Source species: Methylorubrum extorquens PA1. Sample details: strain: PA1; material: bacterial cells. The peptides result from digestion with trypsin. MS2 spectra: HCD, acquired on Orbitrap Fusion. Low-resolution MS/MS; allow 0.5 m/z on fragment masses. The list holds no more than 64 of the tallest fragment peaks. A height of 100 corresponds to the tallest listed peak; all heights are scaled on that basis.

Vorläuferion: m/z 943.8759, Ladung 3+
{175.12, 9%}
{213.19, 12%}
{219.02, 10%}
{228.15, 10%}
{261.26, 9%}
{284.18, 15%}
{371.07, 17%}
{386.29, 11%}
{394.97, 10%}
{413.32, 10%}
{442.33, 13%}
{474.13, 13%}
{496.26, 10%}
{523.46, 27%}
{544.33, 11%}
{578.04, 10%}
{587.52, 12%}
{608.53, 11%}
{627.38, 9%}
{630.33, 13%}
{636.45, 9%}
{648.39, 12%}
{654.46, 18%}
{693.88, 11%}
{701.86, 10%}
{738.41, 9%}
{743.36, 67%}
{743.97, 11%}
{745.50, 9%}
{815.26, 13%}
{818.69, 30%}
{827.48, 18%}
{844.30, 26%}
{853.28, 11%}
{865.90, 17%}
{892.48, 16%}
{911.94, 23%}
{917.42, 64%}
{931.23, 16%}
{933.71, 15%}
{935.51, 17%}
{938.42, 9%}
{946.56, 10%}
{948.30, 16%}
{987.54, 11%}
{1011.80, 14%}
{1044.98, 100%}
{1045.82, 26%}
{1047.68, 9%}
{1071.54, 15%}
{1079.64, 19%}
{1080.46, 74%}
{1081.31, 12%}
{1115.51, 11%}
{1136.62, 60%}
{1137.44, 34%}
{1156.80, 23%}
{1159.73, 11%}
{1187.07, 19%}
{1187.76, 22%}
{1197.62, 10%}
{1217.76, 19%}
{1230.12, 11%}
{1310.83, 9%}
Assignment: VGSTLTIAPYVVKDKVIIGSSGAELGVR (high, 90%)
Modifications: none
Chemical formula: C127H217N33O39
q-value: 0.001
Measured neutral mass: 2828.606 Da
Order taken from the database: V1-L5, P9-V12, K13-D14, K15-I17, I18-S20, S21-V27
Ions assigned: {"175.12": "y1", "394.97": "y8++", "523.46": "y11++", "693.88": "y14++", "815.26": "y16++", "1079.64": "y21++", "1136.62": "y22++", "1187.07": "y23++", "743.36": "b8", "627.38": "y6-NH3", "654.46": "b7-H2O", "827.48": "b16-H2O++"}